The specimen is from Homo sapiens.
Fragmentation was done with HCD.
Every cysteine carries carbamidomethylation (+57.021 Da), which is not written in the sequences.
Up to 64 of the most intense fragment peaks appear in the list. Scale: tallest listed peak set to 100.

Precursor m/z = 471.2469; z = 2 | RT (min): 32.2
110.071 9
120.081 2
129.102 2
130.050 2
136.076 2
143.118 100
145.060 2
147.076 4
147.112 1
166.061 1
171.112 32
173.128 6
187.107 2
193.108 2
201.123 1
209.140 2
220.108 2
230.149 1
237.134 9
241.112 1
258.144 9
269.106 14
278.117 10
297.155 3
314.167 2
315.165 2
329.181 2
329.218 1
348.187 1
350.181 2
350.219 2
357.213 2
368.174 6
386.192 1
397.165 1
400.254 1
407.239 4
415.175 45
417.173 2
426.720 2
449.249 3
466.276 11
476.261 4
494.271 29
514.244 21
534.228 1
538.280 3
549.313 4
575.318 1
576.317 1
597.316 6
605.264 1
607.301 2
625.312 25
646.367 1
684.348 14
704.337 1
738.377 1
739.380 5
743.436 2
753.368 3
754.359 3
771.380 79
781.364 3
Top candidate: AVSGIVHMQ (confidence 99%)
Modifications: none; Matched intensity: 74%; Bond coverage: 7 of 8; Stretches of unproven order: A1-V2
Peak identities: 143.118 -> a2, 771.380 -> y7, 415.175 -> y3, 171.112 -> b2, 514.244 -> y4, 684.348 -> y6, 269.106 -> int(HM), 278.117 -> y2, 258.144 -> b3, 110.071 -> H immonium, 237.134 -> int(VH), 368.174 -> int(VHM), 147.076 -> y1, 407.239 -> int(GIVH), 753.368 -> y7-18, 754.359 -> y7-17, 297.155 -> b4-18, 357.213 -> int(VSGI), 426.720 -> y8-18^2+, 350.219 -> int(IVH), 314.167 -> y5^2+, 145.060 -> int(SG), 187.107 -> int(VS), 130.050 -> y1-17, 315.165 -> b4, 209.140 -> int(VH-28), 397.165 -> y3-18, 241.112 -> int(HM-28), 646.367 -> b7-18, 386.192 -> y7^2+, 230.149 -> a3